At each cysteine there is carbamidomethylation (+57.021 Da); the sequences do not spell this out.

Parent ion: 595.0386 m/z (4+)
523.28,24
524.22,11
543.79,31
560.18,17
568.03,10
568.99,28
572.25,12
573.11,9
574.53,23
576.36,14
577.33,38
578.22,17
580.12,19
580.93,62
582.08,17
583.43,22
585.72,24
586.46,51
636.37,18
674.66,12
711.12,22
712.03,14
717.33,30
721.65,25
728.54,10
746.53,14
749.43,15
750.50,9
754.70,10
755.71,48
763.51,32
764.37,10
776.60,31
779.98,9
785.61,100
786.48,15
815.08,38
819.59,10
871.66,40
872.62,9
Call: IDQLEGDHQLIQEALIFDNK + a calcium ion in place of two protons (+37.947 Da) (site open)
Certainty: 40%
Interpreted peaks: y4 = 523.28, y4 iso1 = 524.22, y5 = 636.37, y6 = 749.43, y6 iso1 = 750.50, y19(3+) = 755.71, b14(2+) = 815.08, b15(2+) = 871.66

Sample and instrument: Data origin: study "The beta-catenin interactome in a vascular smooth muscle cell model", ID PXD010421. Sample organism: Rattus norvegicus. Conditions of this sample: strain: A10 (ATCC CRL-1476); material: aortic vascular smooth muscle cells; medium: high glucose DMEM with 10% fetal bovine serum; treatment: anti-beta-catenin antibody pull-down; extract: immunoprecipitate eluate. Cleavage enzyme: trypsin. The instrument was LTQ Orbitrap Elite, and the fragmentation method was CID. Fragment masses are of low resolution, good to about 0.5 m/z.